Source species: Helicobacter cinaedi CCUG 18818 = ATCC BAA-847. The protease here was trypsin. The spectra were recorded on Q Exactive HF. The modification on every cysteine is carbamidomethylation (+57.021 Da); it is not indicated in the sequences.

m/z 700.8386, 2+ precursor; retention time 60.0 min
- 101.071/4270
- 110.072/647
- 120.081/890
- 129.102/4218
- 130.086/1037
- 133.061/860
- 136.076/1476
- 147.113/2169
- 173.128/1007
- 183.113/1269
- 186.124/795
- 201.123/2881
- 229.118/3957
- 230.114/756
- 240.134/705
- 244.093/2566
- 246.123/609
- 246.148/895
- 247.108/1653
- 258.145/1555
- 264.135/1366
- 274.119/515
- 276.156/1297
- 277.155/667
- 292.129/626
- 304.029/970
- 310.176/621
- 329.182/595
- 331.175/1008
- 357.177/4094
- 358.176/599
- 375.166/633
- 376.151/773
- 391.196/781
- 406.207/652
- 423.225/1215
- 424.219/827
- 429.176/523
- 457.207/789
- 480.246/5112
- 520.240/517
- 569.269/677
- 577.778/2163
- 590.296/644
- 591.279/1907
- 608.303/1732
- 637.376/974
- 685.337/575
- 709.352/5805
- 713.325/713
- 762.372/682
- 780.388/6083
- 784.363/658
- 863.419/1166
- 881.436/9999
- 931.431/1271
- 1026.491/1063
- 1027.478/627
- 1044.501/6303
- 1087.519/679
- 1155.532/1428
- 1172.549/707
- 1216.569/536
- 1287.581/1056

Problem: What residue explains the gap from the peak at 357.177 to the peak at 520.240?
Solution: The difference is 163.063, which corresponds to tyrosine (Y), residue mass 163.063.

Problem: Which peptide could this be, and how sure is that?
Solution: LDQYTATQGFEK
Conf.: 99%

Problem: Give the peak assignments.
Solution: y1 = 147.113, y2 = 276.156, y3 = 423.225, y4 = 480.246, y5 = 608.303, y6 = 709.352, y7 = 780.388, y8 = 881.436, y9 = 1044.501, y10 = 1172.549, y11 = 1287.581, b2 = 229.118, b3 = 357.177, b4 = 520.240, y1-H2O = 129.102, y1-NH3 = 130.086, y2-H2O = 258.145, y5-H2O = 590.296, y5-NH3 = 591.279, y7-H2O = 762.372, y8-H2O = 863.419, y9-H2O = 1026.491, y9-NH3 = 1027.478, y10-NH3 = 1155.532, y10-H2O 2+ = 577.778, a2 = 201.123, a3 = 329.182, int(TQ) = 230.114, int(DQ) = 244.093, int(QY-CO) = 264.135, int(QY) = 292.129, Imm-Q = 101.071, Imm-F = 120.081, Imm-Y = 136.076

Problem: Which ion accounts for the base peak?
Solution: For m/z 881.436, the assignment is y8: the last 8 residues (TATQGFEK), charge 1+.

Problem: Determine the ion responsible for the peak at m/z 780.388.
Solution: m/z 780.388 is labelled y7, which refers to the last 7 residues (ATQGFEK), charge 1+.